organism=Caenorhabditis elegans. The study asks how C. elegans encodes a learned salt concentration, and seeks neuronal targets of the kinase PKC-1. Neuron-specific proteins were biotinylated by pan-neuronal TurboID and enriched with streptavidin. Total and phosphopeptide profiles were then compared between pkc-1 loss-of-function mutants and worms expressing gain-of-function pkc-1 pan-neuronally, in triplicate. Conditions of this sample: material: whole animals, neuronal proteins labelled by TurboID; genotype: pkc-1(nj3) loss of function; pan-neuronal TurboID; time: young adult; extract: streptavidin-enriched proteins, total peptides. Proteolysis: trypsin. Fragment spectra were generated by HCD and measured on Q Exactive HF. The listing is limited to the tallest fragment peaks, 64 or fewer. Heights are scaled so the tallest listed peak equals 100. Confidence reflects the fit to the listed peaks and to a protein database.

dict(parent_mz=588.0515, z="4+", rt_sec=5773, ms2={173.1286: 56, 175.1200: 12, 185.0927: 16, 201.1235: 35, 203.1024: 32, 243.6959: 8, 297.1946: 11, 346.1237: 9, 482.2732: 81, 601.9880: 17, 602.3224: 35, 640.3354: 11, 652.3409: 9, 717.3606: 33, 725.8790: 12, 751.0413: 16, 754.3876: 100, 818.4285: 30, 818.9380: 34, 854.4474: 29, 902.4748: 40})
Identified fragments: 175.1200 (y1 +R), 482.2732 (y8++), 652.3409 (y11++ +QPD), 725.8790 (y12++ +F), 754.3876 (y13++ +G), 818.4285 (y14++ +K), 902.4748 (y16++ +PA), 601.9880 (y16+++), 640.3354 (y17+++ +D), 201.1235 (b2 +VT), 717.3606 (y12-NH3++), 173.1286 (a2), 185.0927 (TT-H2O internal), 203.1024 (TT internal), 297.1946 (PAK internal), 346.1237 (TED internal), 602.3224 (y16+++ iso1)
Hits:
1. VTTEDPAKGFQPDSGRIEVFR	90%
Molecular formula: C103H161N29O34 | Mass error: +0.3 ppm | Share of listed intensity explained: 86% | Backbone bonds with an ion: 9 of 20 | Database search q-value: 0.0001 | Protein: Pyruvate carboxylase 1 (pyc-1, O17732) | Position in protein: 373-393 | Taxon: Caenorhabditis elegans